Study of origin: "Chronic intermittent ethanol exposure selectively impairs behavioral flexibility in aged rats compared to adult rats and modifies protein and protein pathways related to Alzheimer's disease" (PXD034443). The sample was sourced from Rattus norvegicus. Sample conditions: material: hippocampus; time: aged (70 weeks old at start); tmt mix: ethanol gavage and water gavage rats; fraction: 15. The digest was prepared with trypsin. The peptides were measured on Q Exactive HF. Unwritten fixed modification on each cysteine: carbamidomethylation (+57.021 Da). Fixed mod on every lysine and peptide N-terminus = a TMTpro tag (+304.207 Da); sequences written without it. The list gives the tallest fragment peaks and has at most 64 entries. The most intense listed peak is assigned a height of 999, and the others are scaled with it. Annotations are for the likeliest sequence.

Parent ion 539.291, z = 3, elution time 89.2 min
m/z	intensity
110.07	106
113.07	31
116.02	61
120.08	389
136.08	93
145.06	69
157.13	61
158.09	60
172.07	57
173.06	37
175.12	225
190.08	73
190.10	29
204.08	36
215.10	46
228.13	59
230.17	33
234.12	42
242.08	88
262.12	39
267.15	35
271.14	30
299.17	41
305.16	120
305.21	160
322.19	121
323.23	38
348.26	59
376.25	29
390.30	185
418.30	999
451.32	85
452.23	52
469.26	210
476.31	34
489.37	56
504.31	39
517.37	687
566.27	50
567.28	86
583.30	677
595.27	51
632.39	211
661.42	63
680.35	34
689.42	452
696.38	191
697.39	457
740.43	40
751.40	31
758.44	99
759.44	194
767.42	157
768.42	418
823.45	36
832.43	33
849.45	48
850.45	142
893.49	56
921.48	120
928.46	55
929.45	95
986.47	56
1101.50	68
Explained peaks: 175.12 y1+ +R, 322.19 y2+ +F, 469.26 y3+ +F, 583.30 y4+ +N, 696.38 y5+ +L, 767.42 y6+ +A, 418.30 b1+ +L, 517.37 b2+ +V, 632.39 b3+ +N[Deamidated], 689.42 b4+ +G, 849.45 b5+ +C, 158.09 y1-NH3+, 305.16 y2-NH3+, 452.23 y3-NH3+, 566.27 y4-NH3+, 390.30 a1+, 489.37 a2+, 661.42 a4+, 145.06 int(N[Deamidated]G-CO), 173.06 int(N[Deamidated]G), 215.10 int(VN[Deamidated]), 228.13 int(LN), 234.12 int(NF-CO), 262.12 int(NF), 299.17 int(ALN), 120.08 imm. F, 305.21 cleaved tag
ID: LVN[Deamidated]GCALNFFR
Confidence: high
Close rivals: none close
Formula: C67[13C]7H115N17[15N]2O19S
Theoretical neutral mass: 1614.8513 Da
Intensity explained: 64%
Precursor neutral mass: 1614.851 Da